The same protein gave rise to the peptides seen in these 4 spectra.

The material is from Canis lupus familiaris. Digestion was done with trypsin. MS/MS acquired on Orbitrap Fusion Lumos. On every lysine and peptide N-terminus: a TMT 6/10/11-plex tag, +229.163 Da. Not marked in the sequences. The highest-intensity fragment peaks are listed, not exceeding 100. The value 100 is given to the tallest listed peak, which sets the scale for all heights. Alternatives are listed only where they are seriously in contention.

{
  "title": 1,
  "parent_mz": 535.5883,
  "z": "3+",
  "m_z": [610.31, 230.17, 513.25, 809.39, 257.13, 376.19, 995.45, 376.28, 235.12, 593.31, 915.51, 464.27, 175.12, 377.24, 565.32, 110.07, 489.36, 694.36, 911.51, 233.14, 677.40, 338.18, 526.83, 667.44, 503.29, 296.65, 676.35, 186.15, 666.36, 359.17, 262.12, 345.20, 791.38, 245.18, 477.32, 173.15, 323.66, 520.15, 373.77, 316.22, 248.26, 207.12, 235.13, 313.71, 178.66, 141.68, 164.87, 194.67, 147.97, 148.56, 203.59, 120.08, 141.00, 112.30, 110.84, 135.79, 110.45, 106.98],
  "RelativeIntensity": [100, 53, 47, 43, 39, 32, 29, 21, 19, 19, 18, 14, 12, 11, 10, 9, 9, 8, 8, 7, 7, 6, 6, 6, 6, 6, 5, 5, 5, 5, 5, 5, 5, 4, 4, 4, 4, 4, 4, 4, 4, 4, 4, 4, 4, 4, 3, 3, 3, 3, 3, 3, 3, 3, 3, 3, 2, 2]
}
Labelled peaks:
ion	m/z
y1 +R	175.12
y3 +NS	376.19
y4 +H	513.25
y4(2+)	257.13
y5 +P	610.31
b1 +F	377.24
b2 +S	464.27
b3 +E	593.31
b4 +T	694.36
b5 +D	809.39
b7 +AD	995.45
y3-NH3	359.17
y5-H2O(2+)	296.65
b4-H2O	676.35
b5-H2O	791.38
a3	565.32
a4	666.36
int. PH-CO	207.12
int. PH	235.12
Imm-H	110.07
Imm-F	120.08
intact tag	230.17
Shortlist:
1. FSETDADPHNSR (99%)

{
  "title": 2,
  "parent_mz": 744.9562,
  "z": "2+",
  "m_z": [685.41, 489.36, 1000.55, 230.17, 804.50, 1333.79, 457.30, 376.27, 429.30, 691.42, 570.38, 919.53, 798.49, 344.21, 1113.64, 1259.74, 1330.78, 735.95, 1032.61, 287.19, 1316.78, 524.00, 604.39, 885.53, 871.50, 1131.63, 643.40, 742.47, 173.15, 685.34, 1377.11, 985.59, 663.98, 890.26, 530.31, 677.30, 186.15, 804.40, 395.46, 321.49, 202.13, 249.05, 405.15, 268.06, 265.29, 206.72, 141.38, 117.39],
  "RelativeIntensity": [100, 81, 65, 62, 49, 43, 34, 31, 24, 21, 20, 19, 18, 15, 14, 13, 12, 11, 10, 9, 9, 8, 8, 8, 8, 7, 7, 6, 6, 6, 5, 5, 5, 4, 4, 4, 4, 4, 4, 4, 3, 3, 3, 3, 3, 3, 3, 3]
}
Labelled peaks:
ion	m/z
y1 +K	376.27
y2 +L	489.36
y3 +D	604.39
y4 +S	691.42
y5 +L	804.50
y6 +D	919.53
y7 +L	1032.61
b1 +G	287.19
b2 +G	344.21
b3 +L	457.30
b4 +L	570.38
b5 +D	685.41
b6 +L	798.49
b7 +S	885.53
b8 +D	1000.55
b9 +L	1113.64
a3	429.30
precursor-H2O(2+)	735.95
intact tag	230.17
Shortlist:
1. GGLLDLSDLK (99%)

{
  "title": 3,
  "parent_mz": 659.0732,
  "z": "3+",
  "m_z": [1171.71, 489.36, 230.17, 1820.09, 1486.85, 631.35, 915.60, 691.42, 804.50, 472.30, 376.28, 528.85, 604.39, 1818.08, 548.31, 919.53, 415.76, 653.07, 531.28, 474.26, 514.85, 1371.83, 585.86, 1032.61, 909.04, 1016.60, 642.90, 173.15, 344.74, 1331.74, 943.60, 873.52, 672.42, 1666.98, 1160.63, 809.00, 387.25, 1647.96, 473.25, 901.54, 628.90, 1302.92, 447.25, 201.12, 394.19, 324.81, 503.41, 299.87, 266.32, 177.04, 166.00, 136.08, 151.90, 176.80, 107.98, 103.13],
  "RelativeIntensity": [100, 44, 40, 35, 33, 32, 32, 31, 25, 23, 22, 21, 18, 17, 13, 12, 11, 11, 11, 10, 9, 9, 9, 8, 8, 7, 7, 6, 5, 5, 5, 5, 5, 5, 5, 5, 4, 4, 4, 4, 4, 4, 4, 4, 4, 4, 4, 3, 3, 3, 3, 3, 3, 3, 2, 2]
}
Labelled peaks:
ion	m/z
y1 +K	376.28
y2 +L	489.36
y3 +D	604.39
y4 +S	691.42
y5 +L	804.50
y6 +D	919.53
y7 +L	1032.61
y11(2+)	809.00
b3(2+) +EKG	387.25
b4(2+) +G	415.76
b5 +L	943.60
b5(2+)	472.30
b6(2+) +L	528.85
b7 +D	1171.71
b8(2+) +L	642.90
b9 +S	1371.83
b10 +D	1486.85
a5	915.60
precursor-H2O(3+)	653.07
int. LS	201.12
intact tag	230.17
Shortlist:
1. EKGGLLDLSDLK (99%)

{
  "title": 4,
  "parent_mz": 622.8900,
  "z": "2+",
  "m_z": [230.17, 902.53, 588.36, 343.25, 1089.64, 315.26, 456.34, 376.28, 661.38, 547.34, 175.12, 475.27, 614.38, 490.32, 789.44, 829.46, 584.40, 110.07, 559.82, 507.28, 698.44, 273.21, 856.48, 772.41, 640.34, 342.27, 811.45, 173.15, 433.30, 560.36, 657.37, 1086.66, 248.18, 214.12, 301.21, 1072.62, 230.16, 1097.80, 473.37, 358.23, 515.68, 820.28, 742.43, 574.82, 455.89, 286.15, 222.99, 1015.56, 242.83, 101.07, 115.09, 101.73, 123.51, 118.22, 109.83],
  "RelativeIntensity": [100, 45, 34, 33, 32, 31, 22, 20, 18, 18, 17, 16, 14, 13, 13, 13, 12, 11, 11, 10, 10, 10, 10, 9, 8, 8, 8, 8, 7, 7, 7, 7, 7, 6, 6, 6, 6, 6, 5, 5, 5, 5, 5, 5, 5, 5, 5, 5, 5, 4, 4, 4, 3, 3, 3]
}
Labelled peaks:
ion	m/z
y1 +K	376.28
y2 +G	433.30
y3 +G	490.32
y4 +G	547.34
y5 +N	661.38
y6 +Q	789.44
y7 +L	902.53
b1 +I	343.25
b2 +L	456.34
b3 +Q	584.40
b4 +N	698.44
y6-NH3	772.41
a1	315.26
precursor-NH3(2+)	614.38
Imm-Q	101.07
intact tag	230.17
Shortlist:
1. ILQNGGGK (99%)

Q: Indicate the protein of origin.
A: Stearoyl-CoA desaturase (SCD, A0A8P0PLF0).

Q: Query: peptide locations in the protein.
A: ILQNGGGK (27-34), FSETDADPHNSR (164-175), EKGGLLDLSDLK (196-207), GGLLDLSDLK (198-207).

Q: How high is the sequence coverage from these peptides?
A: 32 of 377 residues (8%).